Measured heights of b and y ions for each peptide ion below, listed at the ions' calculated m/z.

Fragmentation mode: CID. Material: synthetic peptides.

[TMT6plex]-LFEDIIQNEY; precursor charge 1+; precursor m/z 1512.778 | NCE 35
490.323 50 (b2) / 619.365 120 (b3)
734.392 999 (b4) / 847.476 679 (b5)
960.560 809 (b6) / 1088.619 629 (b7)
1170.531 20 (y9) / 1202.662 420 (b8)
1331.704 969 (b9)

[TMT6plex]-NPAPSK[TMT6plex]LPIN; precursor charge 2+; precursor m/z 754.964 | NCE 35
343.198 70 (y3) / 344.213 500 (b1)
441.266 90 (b2) / 456.282 20 (y4)
499.316 70 (y7^2+) / 512.303 330 (b3)
527.326 310 (b6^2+) / 583.869 999 (b7^2+)
609.356 20 (b4) / 632.395 170 (b8^2+)
688.937 739 (b9^2+) / 696.388 40 (b5)
813.540 30 (y5) / 900.572 20 (y6)
997.624 370 (y7) / 1053.646 40 (b6)
1068.661 30 (y8) / 1165.714 420 (y9)
1166.730 330 (b7) / 1263.782 20 (b8)

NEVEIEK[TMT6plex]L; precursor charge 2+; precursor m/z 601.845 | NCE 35
244.093 120 (b2) / 343.161 230 (b3)
430.768 30 (y5^2+) / 472.204 360 (b4)
480.302 150 (y6^2+) / 489.360 460 (y2)
536.298 999 (b7^2+) / 544.824 579 (y7^2+)
585.288 340 (b5) / 618.402 420 (y3)
714.330 140 (b6) / 731.486 310 (y4)
860.529 400 (y5) / 959.597 210 (y6)

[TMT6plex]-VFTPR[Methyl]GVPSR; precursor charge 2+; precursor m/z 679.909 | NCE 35
258.150 10 (y5^2+) / 262.151 30 (y2)
329.239 859 (b1) / 343.209 60 (y6^2+)
359.204 450 (y3) / 391.735 120 (y7^2+)
422.766 120 (b5^2+) / 442.259 250 (y8^2+)
451.276 130 (b6^2+) / 458.272 190 (y4)
476.307 559 (b2) / 500.811 330 (b7^2+)
515.294 999 (y5) / 549.337 230 (b8^2+)
577.355 939 (b3) / 592.853 819 (b9^2+)
674.407 70 (b4) / 685.410 30 (y6)
782.463 280 (y7) / 844.524 529 (b5)
883.511 170 (y8) / 901.546 150 (b6)
1000.614 559 (b7) / 1030.579 420 (y9)
1097.667 50 (b8) / 1184.699 739 (b9)

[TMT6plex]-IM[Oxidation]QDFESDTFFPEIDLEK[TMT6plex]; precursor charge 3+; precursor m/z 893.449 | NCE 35
343.254 76 (b1) / 376.276 545 (y1)
488.282 30 (y6^2+) / 490.290 76 (b2)
505.318 379 (y2) / 536.808 620 (y7^2+)
610.342 620 (y8^2+) / 618.348 227 (b3)
683.876 76 (y9^2+) / 733.375 439 (b4)
734.400 242 (y10^2+) / 791.914 91 (y11^2+)
835.430 121 (y12^2+) / 846.513 272 (y5)
880.444 151 (b5) / 899.951 45 (y13^2+)
975.556 91 (y6) / 1009.486 166 (b6)
1072.609 999 (y7) / 1095.028 61 (y16^2+)
1096.518 151 (b7) / 1168.546 76 (y17^2+)
1211.545 76 (b8) / 1219.677 394 (y8)
1312.593 61 (b9) / 1366.746 45 (y9)
1459.661 272 (b10) / 1606.730 439 (b11)

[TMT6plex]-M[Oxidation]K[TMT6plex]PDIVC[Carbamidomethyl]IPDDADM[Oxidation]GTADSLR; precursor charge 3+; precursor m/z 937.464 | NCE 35
375.235 125 (y3) / 473.775 708 (b4^2+)
530.317 125 (b5^2+) / 579.852 208 (b6^2+)
659.867 791 (b7^2+) / 690.291 250 (y13^2+)
716.409 999 (b8^2+) / 719.368 83 (y7)
746.833 42 (y14^2+) / 764.935 42 (b9^2+)
822.449 291 (b10^2+) / 866.404 208 (y8)
879.962 458 (b11^2+) / 915.481 42 (b12^2+)
972.994 333 (b13^2+) / 981.431 42 (y9)
1046.512 42 (b14^2+) / 1052.468 208 (y10)
1059.627 42 (b5) / 1158.696 42 (b6)
1167.495 125 (y11) / 1218.578 166 (b18^2+)
1282.522 83 (y12) / 1318.726 42 (b7)
1379.574 666 (y13) / 1431.810 83 (b8)
1652.689 42 (y15) / 1864.842 125 (y17)

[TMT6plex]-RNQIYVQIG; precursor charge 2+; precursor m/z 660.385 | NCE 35
371.232 20 (b4^2+) / 452.764 80 (b5^2+)
502.298 110 (b6^2+) / 566.327 999 (b7^2+)
622.869 320 (b8^2+) / 628.373 30 (b3)
741.457 30 (b4) / 904.520 50 (b5)
1003.589 90 (b6) / 1131.647 60 (b7)

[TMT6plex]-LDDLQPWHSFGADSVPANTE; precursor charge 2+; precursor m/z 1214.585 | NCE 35
458.281 160 (b2) / 531.241 909 (y5)
573.308 500 (b3) / 630.309 40 (y6)
686.392 150 (b4) / 717.341 40 (y7)
734.875 40 (b10^2+) / 759.336 20 (y14^2+)
763.385 90 (b11^2+) / 798.904 130 (b12^2+)
807.863 60 (y15^2+) / 814.451 999 (b5)
832.368 20 (y8) / 856.418 480 (b13^2+)
871.892 30 (y16^2+) / 899.934 170 (b14^2+)
903.405 20 (y9) / 911.504 80 (b6)
928.434 20 (y17^2+) / 949.468 300 (b15^2+)
960.427 30 (y10) / 997.994 60 (b16^2+)
1033.513 100 (b17^2+) / 1043.461 20 (y19^2+)
1090.534 340 (b18^2+) / 1097.583 370 (b7)
1107.495 50 (y11) / 1141.058 190 (b19^2+)
1194.527 40 (y12) / 1234.642 300 (b8)
1321.674 170 (b9) / 1331.586 150 (y13)
1468.742 180 (b10) / 1517.666 10 (y14)
1525.764 80 (b11) / 1596.801 180 (b12)
1614.718 320 (y15) / 1711.828 440 (b13)
1798.860 80 (b14) / 1855.861 140 (y17)
1897.928 839 (b15) / 1970.888 60 (y18)

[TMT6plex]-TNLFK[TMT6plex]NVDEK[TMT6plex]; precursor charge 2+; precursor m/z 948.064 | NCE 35
331.218 20 (b1) / 376.276 180 (y1)
445.261 70 (b2) / 505.318 789 (y2)
531.839 30 (b5^2+) / 558.345 70 (b3)
588.861 30 (b6^2+) / 595.861 20 (y6^2+)
620.345 100 (y3) / 638.395 30 (b7^2+)
669.395 50 (y7^2+) / 695.908 410 (b8^2+)
705.413 80 (b4) / 719.414 50 (y4)
725.937 60 (y8^2+) / 760.430 100 (b9^2+)
782.959 200 (y9^2+) / 833.457 220 (y5)
1062.671 100 (b5) / 1176.714 80 (b6)
1190.714 100 (y6) / 1275.782 100 (b7)
1337.783 90 (y7) / 1390.809 999 (b8)
1450.867 30 (y8) / 1519.852 120 (b9)
1564.910 30 (y9)

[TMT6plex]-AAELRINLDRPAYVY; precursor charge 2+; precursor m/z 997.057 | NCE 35
301.207 20 (b1) / 372.244 30 (b2)
501.287 110 (b3) / 612.303 40 (y5)
613.359 150 (b9^2+) / 614.371 50 (b4)
690.375 20 (y11^2+) / 691.409 150 (b10^2+)
739.936 110 (b11^2+) / 746.917 240 (y12^2+)
768.404 819 (y6) / 770.472 60 (b5)
775.454 40 (b12^2+) / 811.438 10 (y13^2+)
846.957 10 (y14^2+) / 856.986 160 (b13^2+)
883.556 200 (b6) / 906.520 360 (b14^2+)
1110.683 70 (b8) / 1223.642 80 (y10)
1225.710 999 (b9) / 1381.811 20 (b10)
1492.827 40 (y12)

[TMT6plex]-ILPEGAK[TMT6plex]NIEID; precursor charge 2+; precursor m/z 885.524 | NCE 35
343.254 290 (b1) / 456.338 420 (b2)
584.379 40 (b7^2+) / 641.400 180 (b8^2+)
657.859 40 (y10^2+) / 682.434 90 (b4)
697.942 140 (b9^2+) / 714.401 20 (y11^2+)
739.455 30 (b5) / 762.464 999 (b10^2+)
810.492 50 (b6) / 819.006 599 (b11^2+)
960.556 40 (y6) / 1031.593 20 (y7)
1088.615 130 (y8) / 1217.657 20 (y9)
1314.710 629 (y10) / 1427.794 160 (y11)

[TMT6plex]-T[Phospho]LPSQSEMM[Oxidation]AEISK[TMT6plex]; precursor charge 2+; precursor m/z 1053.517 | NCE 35
376.276 310 (y1) / 411.184 360 (b1)
463.308 320 (y2) / 524.268 250 (b2)
576.392 300 (y3) / 592.299 30 (y8^2+)
621.321 20 (b3) / 699.844 20 (y10^2+)
705.434 160 (y4) / 708.353 30 (b4)
743.360 150 (y11^2+) / 776.472 210 (y5)
791.886 50 (y12^2+) / 836.412 160 (b5)
848.428 90 (y13^2+) / 923.444 160 (b6)
1054.547 20 (y7) / 1183.527 160 (b8)
1270.622 150 (y9) / 1330.562 40 (b9)
1398.681 40 (y10) / 1401.599 30 (b10)
1485.713 30 (y11) / 1530.642 100 (b11)
1582.765 999 (y12) / 1643.726 70 (b12)
1695.849 350 (y13) / 1730.758 30 (b13)

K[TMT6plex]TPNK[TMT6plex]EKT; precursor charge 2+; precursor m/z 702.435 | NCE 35
377.203 333 (y3) / 459.313 733 (b2)
473.282 133 (y6^2+) / 514.337 67 (b5^2+)
556.366 67 (b3) / 642.906 67 (b7^2+)
670.409 466 (b4) / 945.557 999 (y6)
1027.666 466 (b5) / 1046.604 67 (y7)